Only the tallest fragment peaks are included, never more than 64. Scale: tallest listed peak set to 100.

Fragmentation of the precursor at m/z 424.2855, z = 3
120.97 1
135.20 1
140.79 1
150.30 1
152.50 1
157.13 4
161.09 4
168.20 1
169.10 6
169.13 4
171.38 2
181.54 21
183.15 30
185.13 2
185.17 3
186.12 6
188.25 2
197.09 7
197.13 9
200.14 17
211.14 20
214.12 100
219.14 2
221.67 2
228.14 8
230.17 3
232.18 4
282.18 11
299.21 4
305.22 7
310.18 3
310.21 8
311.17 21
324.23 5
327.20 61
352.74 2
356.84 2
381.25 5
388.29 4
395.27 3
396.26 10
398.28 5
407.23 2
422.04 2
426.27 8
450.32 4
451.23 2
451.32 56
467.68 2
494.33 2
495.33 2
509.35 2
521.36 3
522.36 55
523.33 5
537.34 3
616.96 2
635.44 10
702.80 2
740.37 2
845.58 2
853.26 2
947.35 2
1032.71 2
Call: VNIVPLIAK[+304.2071] (80%); VNIVPILAK[+304.2071] (20%)
Leucine and isoleucine cannot be told apart here.
Observed mass: 1269.835 Da
Marked peaks (first sequence): b(2)+ at 214.12, b(3)+ at 327.20, y(1)+ at 451.32, y(2)+ at 522.36, PL-CO internal at 183.15, PL internal at 211.14, NI-CO internal at 200.14, y(3)+ at 635.44, VP internal at 197.13, b(4)+ at 426.27, IVP internal at 310.21, NI internal at 228.14, b(2)-NH3+ at 197.09, intact tag at 305.22, a(2)+ at 186.12, b(5)+ at 523.33, a(4)+ at 398.28, PLI internal at 324.23, a(3)+ at 299.21, VP-CO internal at 169.13, IA-CO internal at 157.13, PLIA internal at 395.27, b(3)-NH3+ at 310.18, y(5)+ at 845.58, a(5)+ at 495.33, IA internal at 185.13

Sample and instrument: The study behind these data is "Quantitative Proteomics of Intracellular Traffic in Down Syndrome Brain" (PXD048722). The sample was obtained from Mus musculus. Cortex synaptic (Triton-insoluble) fraction; urea/thiourea extraction, barocycler trypsin digestion, TMTpro 16plex labelling, high-pH reversed-phase fractionation with concatenation; nanoLC C18 on Orbitrap Eclipse with FAIMS (CV -45/-60/-75), HCD MS2. Experimental condition: strain: Ts65Dn x B6C3F1 offspring; material: cerebral cortex synaptic fraction; extract: Triton-insoluble synaptic fraction. The sample was digested using trypsin.